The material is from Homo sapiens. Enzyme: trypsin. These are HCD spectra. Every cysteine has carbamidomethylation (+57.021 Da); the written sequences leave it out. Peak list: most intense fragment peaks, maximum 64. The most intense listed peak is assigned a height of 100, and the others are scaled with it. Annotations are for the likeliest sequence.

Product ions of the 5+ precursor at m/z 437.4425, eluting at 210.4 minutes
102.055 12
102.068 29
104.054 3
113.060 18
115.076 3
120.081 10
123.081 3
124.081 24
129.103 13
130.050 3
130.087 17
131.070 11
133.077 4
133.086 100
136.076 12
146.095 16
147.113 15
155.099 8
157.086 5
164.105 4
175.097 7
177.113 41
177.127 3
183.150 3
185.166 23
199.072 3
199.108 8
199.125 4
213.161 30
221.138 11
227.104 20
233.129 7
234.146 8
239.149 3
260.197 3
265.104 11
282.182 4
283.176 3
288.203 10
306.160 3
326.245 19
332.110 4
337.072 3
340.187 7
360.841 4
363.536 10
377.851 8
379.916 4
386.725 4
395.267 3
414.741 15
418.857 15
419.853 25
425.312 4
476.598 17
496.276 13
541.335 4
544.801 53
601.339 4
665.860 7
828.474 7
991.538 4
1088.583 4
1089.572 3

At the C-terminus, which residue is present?
Lysine (K)

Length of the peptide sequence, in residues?
19 amino acid residues.

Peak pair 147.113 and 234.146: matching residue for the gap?
Delta = 87.033; match: serine (S) (residue mass 87.032).

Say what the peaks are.
102.055 [E immonium], 104.054 [M immonium], 129.103 [y1-H2O], 130.087 [y1-NH3], 136.076 [Y immonium], 147.113 [y1], 185.166 [a2], 213.161 [b2], 234.146 [y2], 326.245 [b3], 332.110 [SED internal], 340.187 [PEL internal], 363.536 [y9^3], 414.741 [y7^2], 425.312 [b4], 476.598 [y12^3], 496.276 [y8^2], 541.335 [y5], 544.801 [y9^2], 601.339 [y10^2], 665.860 [y11^2], 828.474 [y7], 991.538 [y8], 1088.583 [y9]

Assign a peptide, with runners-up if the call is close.
VLIVSEDPELPYMRPPLSK
Chance of being right: 99%

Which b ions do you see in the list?
b2, b3 and b4.

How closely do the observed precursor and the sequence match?
Theoretical m/z 437.4414; mass error +2.4 ppm.